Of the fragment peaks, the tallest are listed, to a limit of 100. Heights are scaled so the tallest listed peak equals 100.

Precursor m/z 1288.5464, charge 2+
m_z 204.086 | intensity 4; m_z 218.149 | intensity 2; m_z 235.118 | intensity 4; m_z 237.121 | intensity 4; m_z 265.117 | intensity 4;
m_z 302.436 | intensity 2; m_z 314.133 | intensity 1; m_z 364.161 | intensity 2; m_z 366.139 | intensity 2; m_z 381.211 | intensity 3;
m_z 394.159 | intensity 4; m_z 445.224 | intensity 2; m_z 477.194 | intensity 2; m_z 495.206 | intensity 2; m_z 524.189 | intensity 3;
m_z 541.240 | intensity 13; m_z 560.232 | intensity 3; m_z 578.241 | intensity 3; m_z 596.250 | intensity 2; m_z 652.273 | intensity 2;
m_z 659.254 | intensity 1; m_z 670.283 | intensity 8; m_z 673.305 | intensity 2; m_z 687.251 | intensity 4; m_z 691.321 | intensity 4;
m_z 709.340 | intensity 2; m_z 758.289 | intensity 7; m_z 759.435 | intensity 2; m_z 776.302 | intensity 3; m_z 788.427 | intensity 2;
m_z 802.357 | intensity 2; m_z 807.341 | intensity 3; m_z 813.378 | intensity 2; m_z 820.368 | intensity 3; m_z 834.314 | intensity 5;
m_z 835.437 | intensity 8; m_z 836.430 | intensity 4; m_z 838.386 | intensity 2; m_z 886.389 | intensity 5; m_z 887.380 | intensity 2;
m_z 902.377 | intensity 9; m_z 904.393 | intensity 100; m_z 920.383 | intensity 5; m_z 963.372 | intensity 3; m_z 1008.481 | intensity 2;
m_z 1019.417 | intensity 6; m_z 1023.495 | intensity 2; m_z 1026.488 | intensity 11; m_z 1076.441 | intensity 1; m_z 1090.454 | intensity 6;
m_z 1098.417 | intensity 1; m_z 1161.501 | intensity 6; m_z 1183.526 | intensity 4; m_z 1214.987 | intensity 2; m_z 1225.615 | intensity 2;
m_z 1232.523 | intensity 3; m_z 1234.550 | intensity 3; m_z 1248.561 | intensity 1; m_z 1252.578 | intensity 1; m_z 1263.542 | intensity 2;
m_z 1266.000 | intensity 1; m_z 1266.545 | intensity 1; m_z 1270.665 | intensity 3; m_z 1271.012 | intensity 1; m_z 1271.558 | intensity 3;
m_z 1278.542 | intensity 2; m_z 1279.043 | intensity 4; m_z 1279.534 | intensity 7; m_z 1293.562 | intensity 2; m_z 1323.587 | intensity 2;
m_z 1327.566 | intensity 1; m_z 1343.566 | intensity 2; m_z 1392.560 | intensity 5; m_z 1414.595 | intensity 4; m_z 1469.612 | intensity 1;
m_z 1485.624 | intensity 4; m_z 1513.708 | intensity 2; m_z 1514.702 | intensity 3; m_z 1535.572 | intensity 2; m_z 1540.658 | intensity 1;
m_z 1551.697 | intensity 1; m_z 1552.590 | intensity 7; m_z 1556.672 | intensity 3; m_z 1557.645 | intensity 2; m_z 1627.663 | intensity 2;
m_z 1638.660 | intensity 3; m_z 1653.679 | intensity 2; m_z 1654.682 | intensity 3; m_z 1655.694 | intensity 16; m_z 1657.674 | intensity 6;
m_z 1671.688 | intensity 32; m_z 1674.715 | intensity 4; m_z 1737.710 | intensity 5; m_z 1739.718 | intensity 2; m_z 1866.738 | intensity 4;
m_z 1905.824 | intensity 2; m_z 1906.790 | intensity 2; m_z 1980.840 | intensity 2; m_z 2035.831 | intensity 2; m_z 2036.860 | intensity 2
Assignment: TYETTLEK(+58.01)C(+57.02)C(+57.02)AAADPHEC(+57.02)YAK - favoured
Ion assignments: 218.149 is y2, 235.118 is PH internal, 237.121 is a2, 265.117 is b2, 364.161 is PHE internal, 381.211 is y3, 394.159 is b3, 445.224 is ETTL internal, 477.194 is b4-H2O, 495.206 is b4, 524.189 is PHEC(+57.02) internal, 541.240 is y4, 578.241 is b5-H2O, 596.250 is b5, 652.273 is y5-H2O, 670.283 is y5, 687.251 is PHEC(+57.02)Y internal, 691.321 is b6-H2O, 709.340 is b6, 758.289 is PHEC(+57.02)YA internal, 807.341 is y6, 820.368 is b7-H2O, 838.386 is b7, 886.389 is y7-H2O, 904.393 is y7, 1019.417 is y8, 1090.454 is y9, 1161.501 is y10, 1232.523 is y11, 1279.534 is prec-H2O 2+, 1392.560 is y12, 1535.572 is y13-NH3, 1552.590 is y13, 1557.645 is b13, 1654.682 is b14-H2O, 1906.790 is b16, 2035.831 is b17

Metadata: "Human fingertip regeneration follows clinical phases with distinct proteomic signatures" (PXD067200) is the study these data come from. This sample is of Homo sapiens origin. Sample details: material: wound fluid; clinical group: fingertip amputation wound; treatment: silicone finger cap. Protein cleavage by trypsin. Instrument used: Q Exactive HF.